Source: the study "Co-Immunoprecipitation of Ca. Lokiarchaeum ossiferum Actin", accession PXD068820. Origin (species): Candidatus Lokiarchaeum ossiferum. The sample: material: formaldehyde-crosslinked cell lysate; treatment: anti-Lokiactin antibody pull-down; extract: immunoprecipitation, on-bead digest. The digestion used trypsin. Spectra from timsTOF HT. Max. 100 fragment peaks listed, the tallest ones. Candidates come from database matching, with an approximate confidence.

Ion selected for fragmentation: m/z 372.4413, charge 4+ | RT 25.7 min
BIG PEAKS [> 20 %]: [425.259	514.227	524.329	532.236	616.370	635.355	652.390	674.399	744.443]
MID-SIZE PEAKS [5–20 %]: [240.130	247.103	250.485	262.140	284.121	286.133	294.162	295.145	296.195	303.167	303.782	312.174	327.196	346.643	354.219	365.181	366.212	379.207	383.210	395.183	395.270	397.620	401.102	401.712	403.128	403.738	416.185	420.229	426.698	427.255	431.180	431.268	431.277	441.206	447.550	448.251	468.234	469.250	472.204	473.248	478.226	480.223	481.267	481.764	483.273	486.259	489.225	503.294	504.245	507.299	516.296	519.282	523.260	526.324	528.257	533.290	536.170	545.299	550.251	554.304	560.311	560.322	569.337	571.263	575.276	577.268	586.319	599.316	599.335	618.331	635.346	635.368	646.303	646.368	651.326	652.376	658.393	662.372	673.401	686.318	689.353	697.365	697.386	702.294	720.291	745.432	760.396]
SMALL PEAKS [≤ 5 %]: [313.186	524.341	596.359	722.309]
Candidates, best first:
  EYKEMGPQVIHR [99%]
Precursor mass error: -2.5 ppm
Explained intensity: 24%
Taxon: Candidatus Lokiarchaeum
Precursor neutral mass: 1485.736 Da
Labelled peaks:
250.485	y(6)³⁺
312.174	y(2)
403.738	y(7)²⁺
425.259	y(3)
469.250	y(8)²⁺
507.299	y(4)-NH3
524.329	y(4)
532.236	b(4)-H2O
550.251	b(4)
635.368	y(5)-NH3
652.390	y(5)
720.291	b(6)-H2O